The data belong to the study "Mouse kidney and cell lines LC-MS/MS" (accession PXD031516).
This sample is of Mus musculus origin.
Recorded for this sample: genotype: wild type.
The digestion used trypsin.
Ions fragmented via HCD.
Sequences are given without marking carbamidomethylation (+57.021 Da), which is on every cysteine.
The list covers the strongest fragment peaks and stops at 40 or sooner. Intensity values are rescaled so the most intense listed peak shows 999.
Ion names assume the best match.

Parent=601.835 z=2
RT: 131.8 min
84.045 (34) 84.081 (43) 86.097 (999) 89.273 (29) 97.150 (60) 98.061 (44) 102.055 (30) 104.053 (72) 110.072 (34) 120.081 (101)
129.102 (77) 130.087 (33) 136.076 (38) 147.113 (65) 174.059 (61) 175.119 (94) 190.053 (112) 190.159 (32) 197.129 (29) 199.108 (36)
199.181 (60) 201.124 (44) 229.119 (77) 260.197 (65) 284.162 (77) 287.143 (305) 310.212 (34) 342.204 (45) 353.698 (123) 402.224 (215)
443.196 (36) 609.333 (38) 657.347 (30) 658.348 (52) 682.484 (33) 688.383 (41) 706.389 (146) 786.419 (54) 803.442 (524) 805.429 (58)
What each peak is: 175.119 -> y1 +R, 609.333 -> y5, 706.389 -> y6 +P, 353.698 -> y6^2, 803.442 -> y7 +P, 402.224 -> y7^2, 174.059 -> b1 +[Acetyl]-M, 287.143 -> b2 +L, 688.383 -> y6-H2O, 786.419 -> y7-NH3, 86.097 -> immonium L/I, 104.053 -> immonium M, 136.076 -> immonium Y
Putative peptide: [Acetyl]-MLLPPALYSR [0.99]
Mods: acetylation on the N-terminus
Formula: C56H91N13O14S
Monoisotopic mass: 1201.6529 Da
Explained intensity: 66%
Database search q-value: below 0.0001